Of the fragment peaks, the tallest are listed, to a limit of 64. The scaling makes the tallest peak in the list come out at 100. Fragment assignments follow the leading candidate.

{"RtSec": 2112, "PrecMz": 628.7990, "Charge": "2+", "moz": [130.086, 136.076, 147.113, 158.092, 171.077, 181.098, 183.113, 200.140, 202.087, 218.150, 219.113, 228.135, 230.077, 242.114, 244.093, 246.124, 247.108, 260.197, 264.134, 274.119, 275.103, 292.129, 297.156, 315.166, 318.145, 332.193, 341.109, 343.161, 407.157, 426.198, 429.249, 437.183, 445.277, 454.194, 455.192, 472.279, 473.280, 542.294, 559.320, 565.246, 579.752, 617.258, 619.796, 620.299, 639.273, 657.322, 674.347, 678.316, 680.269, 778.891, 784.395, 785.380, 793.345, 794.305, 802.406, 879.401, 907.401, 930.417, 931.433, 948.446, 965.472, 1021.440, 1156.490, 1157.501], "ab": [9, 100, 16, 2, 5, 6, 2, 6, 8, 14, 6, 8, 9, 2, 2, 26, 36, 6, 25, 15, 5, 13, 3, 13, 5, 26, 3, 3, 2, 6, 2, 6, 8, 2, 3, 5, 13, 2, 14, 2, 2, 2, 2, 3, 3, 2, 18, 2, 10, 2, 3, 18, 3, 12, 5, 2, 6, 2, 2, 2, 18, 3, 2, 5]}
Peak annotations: 147.113 -> y1 +K | 218.150 -> y2 +A | 332.193 -> y3 +N | 445.277 -> y4 +I | 559.320 -> y5 +N | 674.347 -> y6 +D | 802.406 -> y7 +Q | 965.472 -> y8 +Y | 292.129 -> b2 +QY | 455.192 -> b3 +Y | 130.086 -> y1-NH3 | 200.140 -> y2-H2O | 315.166 -> y3-NH3 | 542.294 -> y5-NH3 | 657.322 -> y6-NH3 | 784.395 -> y7-H2O | 785.380 -> y7-NH3 | 948.446 -> y8-NH3 | 274.119 -> b2-H2O | 275.103 -> b2-NH3 | 437.183 -> b3-H2O | 565.246 -> b4-H2O | 680.269 -> b5-H2O | 794.305 -> b6-H2O | 907.401 -> b7-H2O | 1021.440 -> b8-H2O | 264.134 -> a2 | 619.796 -> precursor-H2O²⁺ | 228.135 -> int. NI | 230.077 -> int. DN | 244.093 -> int. QD | 343.161 -> int. DNI | 407.157 -> int. YQD | 136.076 -> immonium Y | 620.299 -> precursor-H2O²⁺ iso1
Best match: QYYQDNINAK
Confidence: 99%
Modifications: none
Formula: C55H81N15O19
Precursor error: +0.1 ppm
Backbone bonds with an ion: 8 of 9
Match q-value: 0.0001
Taxon: Cajanus cajan
Observed mass: 1255.583 Da
Order not fixed by the main ion series: Q1-Y2

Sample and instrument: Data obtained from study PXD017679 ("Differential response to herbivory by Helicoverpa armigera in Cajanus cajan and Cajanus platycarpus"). Species of origin: Cajanus cajan. Protease for the digest: trypsin. Note that the instrument was Q Exactive HF.